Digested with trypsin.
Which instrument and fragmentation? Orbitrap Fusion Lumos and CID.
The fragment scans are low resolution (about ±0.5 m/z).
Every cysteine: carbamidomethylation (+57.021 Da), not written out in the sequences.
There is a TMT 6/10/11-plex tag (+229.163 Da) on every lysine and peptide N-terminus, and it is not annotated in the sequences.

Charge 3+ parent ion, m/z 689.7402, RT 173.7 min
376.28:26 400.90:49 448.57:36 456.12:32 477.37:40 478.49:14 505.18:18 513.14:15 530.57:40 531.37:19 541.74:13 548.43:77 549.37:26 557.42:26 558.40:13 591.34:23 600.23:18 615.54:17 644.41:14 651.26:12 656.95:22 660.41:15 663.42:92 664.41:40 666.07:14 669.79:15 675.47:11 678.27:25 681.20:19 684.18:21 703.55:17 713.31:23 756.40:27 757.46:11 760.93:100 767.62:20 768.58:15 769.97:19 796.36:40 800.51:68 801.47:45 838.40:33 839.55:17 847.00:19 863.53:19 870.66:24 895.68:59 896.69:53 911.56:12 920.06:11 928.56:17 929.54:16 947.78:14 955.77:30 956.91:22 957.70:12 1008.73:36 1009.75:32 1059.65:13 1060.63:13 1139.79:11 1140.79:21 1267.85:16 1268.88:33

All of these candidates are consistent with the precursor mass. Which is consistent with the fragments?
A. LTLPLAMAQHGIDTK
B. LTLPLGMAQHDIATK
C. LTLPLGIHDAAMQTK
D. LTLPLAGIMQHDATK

D

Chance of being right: 99%
Peak assignments:
- 376.28: y1
- 400.90: y5^2
- 448.57: b7^2
- 477.37: y2
- 478.49: y2 M+1
- 505.18: b8^2
- 530.57: y7^2
- 548.43: y3
- 549.37: y3 M+1
- 557.42: b3
- 558.40: b3 M+1
- 615.54: y9^2
- 663.42: y4
- 664.41: y4 M+1
- 760.93: b12^2
- 767.62: b5
- 796.36: b13^2
- 800.51: y5
- 801.47: y5 M+1
- 895.68: b7
- 911.56: y6-17
- 928.56: y6
- 1008.73: b8
- 1059.65: y7
- 1139.79: b9
- 1267.85: b10